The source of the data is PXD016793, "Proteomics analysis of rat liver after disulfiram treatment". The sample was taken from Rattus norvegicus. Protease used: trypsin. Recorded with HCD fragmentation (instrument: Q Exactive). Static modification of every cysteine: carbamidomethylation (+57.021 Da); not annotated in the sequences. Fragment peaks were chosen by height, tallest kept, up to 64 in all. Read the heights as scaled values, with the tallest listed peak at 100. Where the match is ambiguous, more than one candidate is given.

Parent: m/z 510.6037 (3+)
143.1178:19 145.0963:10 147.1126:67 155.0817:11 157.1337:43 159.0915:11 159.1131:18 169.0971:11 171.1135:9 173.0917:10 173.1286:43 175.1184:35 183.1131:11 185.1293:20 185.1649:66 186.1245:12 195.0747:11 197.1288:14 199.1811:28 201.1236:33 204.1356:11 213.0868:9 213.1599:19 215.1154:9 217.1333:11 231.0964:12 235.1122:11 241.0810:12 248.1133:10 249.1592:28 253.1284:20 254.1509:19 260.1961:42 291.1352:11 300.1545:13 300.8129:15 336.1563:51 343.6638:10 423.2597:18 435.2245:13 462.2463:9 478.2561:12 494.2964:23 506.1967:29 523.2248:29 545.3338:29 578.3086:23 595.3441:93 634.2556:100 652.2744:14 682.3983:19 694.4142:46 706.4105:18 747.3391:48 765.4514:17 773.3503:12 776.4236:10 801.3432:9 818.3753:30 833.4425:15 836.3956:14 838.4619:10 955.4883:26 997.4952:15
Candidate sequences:
#1 EEQHQLAVTAYIK: confident
PTMs: none
Chemical formula: C68H108N18O22
Calculated mass: 1528.7886 Da
Error: +0.5 ppm
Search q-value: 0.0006
Source protein: Eukaryotic translation initiation factor 3 subunit A (Eif3a, Q1JU68)
Residues: 547-559
Observed mass: 1528.789 Da
Ion assignments:
143.1178 19 unknown
145.0963 10 unknown
147.1126 67 y1
155.0817 11 unknown
157.1337 43 unknown
159.0915 11 unknown
159.1131 18 unknown
169.0971 11 unknown
171.1135 9 unknown
173.0917 10 unknown
173.1286 43 unknown
175.1184 35 unknown
183.1131 11 unknown
185.1293 20 unknown
185.1649 66 unknown
186.1245 12 unknown
195.0747 11 unknown
197.1288 14 unknown
199.1811 28 unknown
201.1236 33 unknown
204.1356 11 unknown
213.0868 9 unknown
213.1599 19 unknown
215.1154 9 unknown
217.1333 11 unknown
231.0964 12 a2
235.1122 11 unknown
241.0810 12 b2-H2O
248.1133 10 unknown
249.1592 28 unknown
253.1284 20 unknown
254.1509 19 unknown
260.1961 42 y2
291.1352 11 unknown
300.1545 13 unknown
300.8129 15 unknown
336.1563 51 internal TAY
343.6638 10 unknown
423.2597 18 y3
435.2245 13 internal VTAY
462.2463 9 unknown
478.2561 12 unknown
494.2964 23 y4
506.1967 29 b4-H2O
523.2248 29 internal EQHQ
545.3338 29 unknown
578.3086 23 unknown
595.3441 93 y5
634.2556 100 b5-H2O
652.2744 14 b5
682.3983 19 unknown
694.4142 46 y6
706.4105 18 unknown
747.3391 48 b6-H2O
765.4514 17 y7
773.3503 12 unknown
776.4236 10 unknown
801.3432 9 unknown
818.3753 30 b7-H2O
833.4425 15 unknown
836.3956 14 b7
838.4619 10 unknown
955.4883 26 unknown
997.4952 15 unknown